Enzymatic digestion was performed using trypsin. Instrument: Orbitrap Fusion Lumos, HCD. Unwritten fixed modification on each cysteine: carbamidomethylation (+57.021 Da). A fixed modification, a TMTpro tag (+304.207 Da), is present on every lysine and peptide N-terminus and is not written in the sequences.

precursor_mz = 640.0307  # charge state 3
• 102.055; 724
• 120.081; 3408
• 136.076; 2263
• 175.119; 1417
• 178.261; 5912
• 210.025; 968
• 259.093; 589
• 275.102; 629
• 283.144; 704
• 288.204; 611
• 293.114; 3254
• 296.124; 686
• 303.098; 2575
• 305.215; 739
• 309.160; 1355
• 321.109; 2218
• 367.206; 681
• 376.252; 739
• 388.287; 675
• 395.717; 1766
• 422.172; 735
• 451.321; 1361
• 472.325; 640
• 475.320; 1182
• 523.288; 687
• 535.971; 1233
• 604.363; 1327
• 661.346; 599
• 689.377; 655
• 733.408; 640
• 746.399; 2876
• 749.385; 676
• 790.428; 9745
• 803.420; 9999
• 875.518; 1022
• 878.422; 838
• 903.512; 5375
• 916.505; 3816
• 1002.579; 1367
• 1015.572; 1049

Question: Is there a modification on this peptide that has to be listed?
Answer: None to report.

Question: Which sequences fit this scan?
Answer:
1. AVEEGIVLGGGCALLR: 0.99

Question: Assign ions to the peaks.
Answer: Imm-E at 102.055 | y1 at 175.119 | internal EE at 259.093 | y2 at 288.204 | whole tag at 305.215 | b1 at 376.252 | y4 at 472.325 | b2 at 475.320 | b3 at 604.363 | y6 at 689.377 | b4 at 733.408 | y7 at 746.399 | b5 at 790.428 | y8 at 803.420 | a6 at 875.518 | b6 at 903.512 | y9 at 916.505 | b7 at 1002.579 | y10 at 1015.572

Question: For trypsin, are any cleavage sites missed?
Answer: None present.

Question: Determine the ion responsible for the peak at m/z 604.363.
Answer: m/z 604.363, ion b3, the first 3 residues (AVE), charge 1+.

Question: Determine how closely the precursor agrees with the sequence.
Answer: Theory gives m/z 640.0299; the error is then +1.3 ppm.